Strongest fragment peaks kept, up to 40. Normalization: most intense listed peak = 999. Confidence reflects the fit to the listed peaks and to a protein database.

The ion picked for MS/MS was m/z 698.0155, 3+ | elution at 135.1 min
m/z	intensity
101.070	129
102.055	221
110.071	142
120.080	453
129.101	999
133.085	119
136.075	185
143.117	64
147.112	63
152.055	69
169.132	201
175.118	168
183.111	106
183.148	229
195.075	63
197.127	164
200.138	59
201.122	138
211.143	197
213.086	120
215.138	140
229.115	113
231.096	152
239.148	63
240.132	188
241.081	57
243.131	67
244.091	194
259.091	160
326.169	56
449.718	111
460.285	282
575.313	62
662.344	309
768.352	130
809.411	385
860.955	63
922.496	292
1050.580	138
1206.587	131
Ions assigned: 120.080 (imm(F)); 809.411 (y7); 662.344 (y6); 922.496 (y8); 460.285 (y4); 102.055 (a1); 175.118 (y1); 259.091 (b2); 231.096 (a2); 1050.580 (y9); 101.070 (imm(Q)); 575.313 (y5); 241.081 (b2-H2O)
Putative peptide: EENNQDALQKLFSDIATR
Match probability: 0.90
Formula: C88H142N26O33
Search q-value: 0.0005
Protein's organism: Bacillus subtilis
Neutral mass: 2091.025 Da
Specificity: one end was not made by the enzyme
Residues the ladder does not order: N3-Q9, I15-T17

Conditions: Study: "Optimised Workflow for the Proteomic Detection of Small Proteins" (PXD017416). Sample source (organism): Bacillus subtilis subsp. subtilis str. 168. Experimental condition: strain: 168 trp+; material: cells (intracellular proteins); extract: Lys-C digest; method: Q Exactive, HCD. Ion dissociation was performed by HCD.